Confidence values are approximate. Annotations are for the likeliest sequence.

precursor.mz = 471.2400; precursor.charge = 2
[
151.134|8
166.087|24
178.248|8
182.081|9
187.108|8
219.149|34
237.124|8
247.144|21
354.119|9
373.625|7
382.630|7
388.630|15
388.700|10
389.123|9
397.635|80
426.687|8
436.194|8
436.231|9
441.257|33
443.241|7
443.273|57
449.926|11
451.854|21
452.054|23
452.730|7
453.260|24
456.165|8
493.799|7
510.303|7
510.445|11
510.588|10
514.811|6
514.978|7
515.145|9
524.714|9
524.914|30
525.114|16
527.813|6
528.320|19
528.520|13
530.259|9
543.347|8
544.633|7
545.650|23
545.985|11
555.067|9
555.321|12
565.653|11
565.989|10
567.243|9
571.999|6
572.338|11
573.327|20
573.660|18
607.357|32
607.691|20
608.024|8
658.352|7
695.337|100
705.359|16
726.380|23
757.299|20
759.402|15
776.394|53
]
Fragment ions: 166.087 = y1, 237.124 = y2, 567.243 = y6, 695.337 = y7, 247.144 = b2, 705.359 = b7, 776.394 = b8, 388.700 = b8 2+, 219.149 = a2
Candidate sequences:
#1 FVKSGGEAF (firm)
Modifications: none
Calculated monoisotopic mass: 940.4654 Da
Error: +0.0 ppm
Cleavages seen: 4 of 8
Protein's organism: Homo sapiens
Precursor neutral mass: 940.465 Da
Order not fixed by the main ion series: F1-V2, S4-E7

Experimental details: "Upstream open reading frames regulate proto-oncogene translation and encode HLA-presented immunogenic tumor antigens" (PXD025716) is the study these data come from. The sample analysed here came from Homo sapiens. No protease was added before measurement. How were the ions fragmented? By CID.